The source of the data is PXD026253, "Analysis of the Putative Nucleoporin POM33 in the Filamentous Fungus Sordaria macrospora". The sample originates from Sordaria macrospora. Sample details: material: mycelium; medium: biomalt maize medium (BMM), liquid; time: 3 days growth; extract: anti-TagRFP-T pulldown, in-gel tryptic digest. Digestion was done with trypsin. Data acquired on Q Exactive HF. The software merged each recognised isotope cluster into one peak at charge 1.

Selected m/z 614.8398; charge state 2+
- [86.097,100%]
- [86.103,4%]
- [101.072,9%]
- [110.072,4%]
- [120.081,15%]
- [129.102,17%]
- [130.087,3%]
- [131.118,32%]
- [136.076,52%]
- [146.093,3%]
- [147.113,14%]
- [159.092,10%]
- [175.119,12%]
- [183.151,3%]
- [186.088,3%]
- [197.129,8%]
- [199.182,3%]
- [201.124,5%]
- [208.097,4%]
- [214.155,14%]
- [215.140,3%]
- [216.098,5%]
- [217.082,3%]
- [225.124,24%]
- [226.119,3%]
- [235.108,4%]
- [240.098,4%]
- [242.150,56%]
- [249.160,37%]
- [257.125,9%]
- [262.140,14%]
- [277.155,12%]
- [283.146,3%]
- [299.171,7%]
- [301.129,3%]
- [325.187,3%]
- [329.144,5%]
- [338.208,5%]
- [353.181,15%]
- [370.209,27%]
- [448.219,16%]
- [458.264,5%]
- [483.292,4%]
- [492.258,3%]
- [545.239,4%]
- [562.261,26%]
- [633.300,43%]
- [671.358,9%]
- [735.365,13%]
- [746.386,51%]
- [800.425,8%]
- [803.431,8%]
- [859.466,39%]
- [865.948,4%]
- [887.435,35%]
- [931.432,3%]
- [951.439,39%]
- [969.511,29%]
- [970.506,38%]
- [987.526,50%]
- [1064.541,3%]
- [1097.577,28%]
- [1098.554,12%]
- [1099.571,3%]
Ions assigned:
y1 +K	147.11
y2 +D	262.14
y3 +W	448.22
y4 +N	562.26
y5 +A	633.30
y6 +L	746.39
y7 +I	859.47
y8 +Q	987.53
b2 +IQ	242.15
b3 +Q	370.21
b4 +I	483.29
y1-H2O	129.10
y1-NH3	130.09
y4-NH3	545.24
y8-H2O	969.51
y8-NH3	970.51
y9-H2O	1097.58
y9-NH3	1098.55
b2-NH3	225.12
b3-NH3	353.18
a2	214.16
internal AN	186.09
internal QQ	257.13
internal LAN	299.17
internal NW	301.13
imm(L/I)	86.10
imm(Q)	101.07
imm(W)	159.09
Peptide: IQQILANWDK
Reliability: 0.99
Modifications: none | Chemical formula: C56H89N15O16 | Theoretical neutral mass: 1227.6612 Da | Precursor mass error: +3.2 ppm | Matched intensity: 65% | Bonds covered: 8 of 9 | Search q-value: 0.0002 | Precursor neutral mass: 1227.665 Da | Residues the ladder does not order: I1-Q2